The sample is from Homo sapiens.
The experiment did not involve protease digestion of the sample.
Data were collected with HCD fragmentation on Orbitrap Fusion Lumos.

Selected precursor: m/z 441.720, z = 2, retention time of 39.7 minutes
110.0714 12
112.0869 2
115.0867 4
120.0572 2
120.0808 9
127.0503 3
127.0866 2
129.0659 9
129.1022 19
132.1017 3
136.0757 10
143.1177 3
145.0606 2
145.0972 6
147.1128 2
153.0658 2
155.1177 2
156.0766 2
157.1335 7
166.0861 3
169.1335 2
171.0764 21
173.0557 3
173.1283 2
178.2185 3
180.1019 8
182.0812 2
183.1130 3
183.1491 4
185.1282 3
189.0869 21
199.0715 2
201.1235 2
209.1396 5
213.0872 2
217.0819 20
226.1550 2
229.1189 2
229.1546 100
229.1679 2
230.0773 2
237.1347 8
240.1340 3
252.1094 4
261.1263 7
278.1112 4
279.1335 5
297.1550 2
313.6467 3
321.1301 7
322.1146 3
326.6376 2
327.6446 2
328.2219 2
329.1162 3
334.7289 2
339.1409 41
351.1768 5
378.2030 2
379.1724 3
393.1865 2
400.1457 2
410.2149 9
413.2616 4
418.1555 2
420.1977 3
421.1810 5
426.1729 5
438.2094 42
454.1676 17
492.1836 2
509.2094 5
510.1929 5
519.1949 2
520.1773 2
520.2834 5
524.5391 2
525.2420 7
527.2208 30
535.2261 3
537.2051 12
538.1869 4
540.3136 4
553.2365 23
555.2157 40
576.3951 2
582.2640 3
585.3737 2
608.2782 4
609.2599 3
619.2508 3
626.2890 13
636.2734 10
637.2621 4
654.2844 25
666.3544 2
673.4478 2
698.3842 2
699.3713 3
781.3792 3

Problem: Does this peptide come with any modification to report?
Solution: No reportable modification.

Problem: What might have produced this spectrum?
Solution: TDSNHVPL
Probability correct: 0.99

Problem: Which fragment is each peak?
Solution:
132.10,y1+
229.15,y2+
328.22,y3+
666.35,y6+
781.38,y7+
217.08,b2+
418.16,b4+
555.22,b5+
278.11,b5++
654.28,b6+
327.64,b6++
199.07,b2-H2O+
400.15,b4-H2O+
537.21,b5-H2O+
538.19,b5-NH3+
636.27,b6-H2O+
637.26,b6-NH3+
189.09,a2+
527.22,a5+
626.29,a6+
321.13,int(SNH-H2O)
339.14,int(SNH)
351.18,int(NHV)
438.21,int(SNHV)
454.17,int(DSNH)
110.07,immonium H

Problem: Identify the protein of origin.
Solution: F-box only protein 33 (FBXO33, Q7Z6M2), residues 327 to 334.

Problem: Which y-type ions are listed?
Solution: y1, y2, y3, y6 and y7.